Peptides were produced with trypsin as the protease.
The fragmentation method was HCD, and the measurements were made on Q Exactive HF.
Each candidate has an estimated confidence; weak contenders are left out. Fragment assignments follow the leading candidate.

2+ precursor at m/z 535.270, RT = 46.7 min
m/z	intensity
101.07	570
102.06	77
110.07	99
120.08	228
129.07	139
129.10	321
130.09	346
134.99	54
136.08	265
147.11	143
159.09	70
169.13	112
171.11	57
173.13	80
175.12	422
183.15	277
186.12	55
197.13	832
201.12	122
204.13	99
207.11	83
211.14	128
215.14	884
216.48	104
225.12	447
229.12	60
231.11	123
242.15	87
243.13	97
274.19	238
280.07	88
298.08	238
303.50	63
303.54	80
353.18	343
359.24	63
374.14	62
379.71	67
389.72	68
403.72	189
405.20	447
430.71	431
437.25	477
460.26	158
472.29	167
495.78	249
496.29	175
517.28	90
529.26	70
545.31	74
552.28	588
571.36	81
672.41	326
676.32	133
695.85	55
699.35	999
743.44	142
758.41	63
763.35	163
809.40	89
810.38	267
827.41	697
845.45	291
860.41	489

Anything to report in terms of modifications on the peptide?
No reportable modification.

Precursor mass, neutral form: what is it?
1068.525 Da, the result of (m/z minus 1.00728) times 2.

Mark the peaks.
175.12 (y1), 274.19 (y2), 437.25 (y3), 552.28 (y4), 699.35 (y5), 827.41 (y6), 243.13 (b2), 809.40 (y6-H2O), 810.38 (y6-NH3), 405.20 (y6-H2O++), 225.12 (b2-H2O), 353.18 (b3-H2O), 102.06 (a1), 215.14 (a2), 242.15 (int. IQ), 101.07 (imm. Q), 120.08 (imm. F), 136.08 (imm. Y)

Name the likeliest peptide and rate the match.
  EIQFDYVR (99%)

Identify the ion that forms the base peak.
Peak m/z 699.35 -> y5: the last 5 residues (FDYVR), charge 1+.

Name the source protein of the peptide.
DUF4015 domain-containing protein (DFP98_102144, A0A3D9KNX2, Cohnella phaseoli), residues 204 to 211; it is shared, with other genes numbering 1.

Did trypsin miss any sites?
No site was missed.

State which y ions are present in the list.
y1, y2, y3, y4, y5 and y6.